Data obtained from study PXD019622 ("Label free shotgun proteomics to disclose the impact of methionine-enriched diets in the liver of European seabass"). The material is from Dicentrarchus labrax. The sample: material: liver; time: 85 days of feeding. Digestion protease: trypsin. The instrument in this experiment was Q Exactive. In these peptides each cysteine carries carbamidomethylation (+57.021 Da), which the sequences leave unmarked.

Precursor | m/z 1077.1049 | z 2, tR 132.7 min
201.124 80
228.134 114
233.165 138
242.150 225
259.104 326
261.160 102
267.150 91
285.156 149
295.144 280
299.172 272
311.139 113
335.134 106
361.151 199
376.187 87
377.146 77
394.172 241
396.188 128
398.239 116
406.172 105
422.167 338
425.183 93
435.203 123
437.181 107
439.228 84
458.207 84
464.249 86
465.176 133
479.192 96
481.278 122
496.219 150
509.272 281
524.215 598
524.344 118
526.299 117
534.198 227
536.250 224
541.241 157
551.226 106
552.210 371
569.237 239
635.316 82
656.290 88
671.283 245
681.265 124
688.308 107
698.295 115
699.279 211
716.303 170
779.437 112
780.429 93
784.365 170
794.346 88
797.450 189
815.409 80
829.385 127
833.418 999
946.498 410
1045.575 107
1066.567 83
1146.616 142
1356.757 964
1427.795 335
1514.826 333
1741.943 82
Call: LQGLNLSAPLTVLPTVTCQK
Match probability: 0.99
Precursor mass error: +1.2 ppm
Explained intensity: 47%
Backbone bonds with an ion: 14 of 19
Interpreted peaks:
435.20	y(3)
536.25	y(4)
635.32	y(5)
833.42	y(7)
946.50	y(8)
1045.58	y(9)
1146.62	y(10)
1356.76	y(12)
1427.80	y(13)
1514.83	y(14)
1741.94	y(16)
242.15	b(2)
299.17	b(3)
526.30	b(5)
797.45	b(8)
815.41	y(7)-H2O
509.27	b(5)-NH3
779.44	b(8)-H2O
780.43	b(8)-NH3
201.12	int LS
228.13	int LN
285.16	int GLN
398.24	int GLNL
524.34	int PLTVL